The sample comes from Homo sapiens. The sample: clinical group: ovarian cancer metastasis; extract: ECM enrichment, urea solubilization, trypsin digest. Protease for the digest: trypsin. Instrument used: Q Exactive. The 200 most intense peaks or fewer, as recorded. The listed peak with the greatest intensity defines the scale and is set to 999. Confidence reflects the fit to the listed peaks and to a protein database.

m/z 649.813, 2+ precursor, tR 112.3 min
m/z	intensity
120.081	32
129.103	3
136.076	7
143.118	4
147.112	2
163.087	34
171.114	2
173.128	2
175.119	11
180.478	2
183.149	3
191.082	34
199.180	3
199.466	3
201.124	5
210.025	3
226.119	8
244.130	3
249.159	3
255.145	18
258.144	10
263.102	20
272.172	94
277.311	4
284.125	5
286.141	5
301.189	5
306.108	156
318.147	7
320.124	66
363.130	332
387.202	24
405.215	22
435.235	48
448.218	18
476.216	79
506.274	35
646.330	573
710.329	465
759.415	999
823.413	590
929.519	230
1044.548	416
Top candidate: [Carbamyl]-FDGILGM[Oxidation]AYPR
Conf.: very likely, 90%
Bonds covered: 9 of 10
Measured neutral mass: 1297.611 Da
Fragment matches: 120.081 imm(F), 136.076 imm(Y), 143.118 internal GI-CO, 163.087 a1, 171.114 internal GI, 175.119 y1, 191.082 b1, 255.145 y2-NH3, 272.172 y2, 286.141 internal DGI, 306.108 b2, 318.147 internal LGM[Oxidation], 363.130 b3, 435.235 y3, 448.218 a4, 476.216 b4, 506.274 y4, 646.330 y6-CH4SO, 710.329 y6, 759.415 y7-CH4SO, 823.413 y7, 929.519 y9-CH4SO, 1044.548 y10-CH4SO